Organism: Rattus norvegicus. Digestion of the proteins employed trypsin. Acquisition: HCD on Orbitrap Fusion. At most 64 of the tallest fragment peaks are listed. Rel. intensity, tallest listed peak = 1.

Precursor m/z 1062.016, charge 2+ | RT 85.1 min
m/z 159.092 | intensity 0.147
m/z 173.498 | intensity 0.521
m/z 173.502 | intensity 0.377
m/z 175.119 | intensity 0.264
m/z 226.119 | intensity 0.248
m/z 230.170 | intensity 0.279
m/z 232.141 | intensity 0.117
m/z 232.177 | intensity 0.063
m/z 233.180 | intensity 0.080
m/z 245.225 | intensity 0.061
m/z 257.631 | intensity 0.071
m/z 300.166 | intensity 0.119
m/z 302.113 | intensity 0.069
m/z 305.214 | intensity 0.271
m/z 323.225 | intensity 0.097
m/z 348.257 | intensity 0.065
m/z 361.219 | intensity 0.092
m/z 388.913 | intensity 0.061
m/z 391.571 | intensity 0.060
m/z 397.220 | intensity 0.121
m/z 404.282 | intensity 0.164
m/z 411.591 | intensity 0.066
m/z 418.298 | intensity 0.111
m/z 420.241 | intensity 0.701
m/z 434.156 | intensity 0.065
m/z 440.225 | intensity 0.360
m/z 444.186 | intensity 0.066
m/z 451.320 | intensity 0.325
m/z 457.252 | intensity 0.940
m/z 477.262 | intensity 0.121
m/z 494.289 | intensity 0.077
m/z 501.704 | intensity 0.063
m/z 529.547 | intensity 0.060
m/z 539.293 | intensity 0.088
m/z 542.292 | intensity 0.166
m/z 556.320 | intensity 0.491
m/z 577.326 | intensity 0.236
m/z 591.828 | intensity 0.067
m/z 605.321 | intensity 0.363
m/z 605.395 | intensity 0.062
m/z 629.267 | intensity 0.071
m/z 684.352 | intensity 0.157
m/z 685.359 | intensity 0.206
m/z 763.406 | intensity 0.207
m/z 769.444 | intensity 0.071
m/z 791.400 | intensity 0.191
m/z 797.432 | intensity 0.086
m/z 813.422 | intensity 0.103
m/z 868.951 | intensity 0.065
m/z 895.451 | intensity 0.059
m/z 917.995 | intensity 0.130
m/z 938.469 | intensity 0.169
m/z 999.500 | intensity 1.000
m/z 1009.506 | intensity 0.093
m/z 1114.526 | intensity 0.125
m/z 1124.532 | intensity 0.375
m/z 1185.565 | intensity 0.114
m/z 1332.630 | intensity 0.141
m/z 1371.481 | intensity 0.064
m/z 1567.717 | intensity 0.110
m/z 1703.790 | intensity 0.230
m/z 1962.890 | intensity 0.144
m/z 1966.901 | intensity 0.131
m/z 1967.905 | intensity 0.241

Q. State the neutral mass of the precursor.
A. The neutral mass is 2122.017 Da, from (m/z − 1.00728) × 2.

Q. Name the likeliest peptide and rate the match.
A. [TMTpro]-DGQWFADWQEVPQGR
Match confidence: 0.99
Alternatives: n/a

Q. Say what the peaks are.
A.
999.50	y8
457.25	y4
420.24	b1
556.32	y5
1124.53	b7
605.32	b3
440.23	y4-NH3
305.21	cleaved tag
175.12	y1
226.12	PQ internal
577.33	a3
1703.79	y14
763.41	a4
685.36	y6
791.40	b4
938.47	b5
159.09	imm(W)
1332.63	y11
1114.53	y9
477.26	b2
232.14	y2
1185.57	y10
1567.72	b10
813.42	y7
1009.51	b6
539.29	y5-NH3
302.11	DW internal
444.19	WQE internal

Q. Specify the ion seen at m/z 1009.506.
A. Peak at m/z 1009.506, assigned b6: the first 6 residues (DGQWFA), charge 1+.

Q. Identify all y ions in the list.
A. y1, y2, y4, y5, y6, y7, y8, y9, y10, y11 and y14.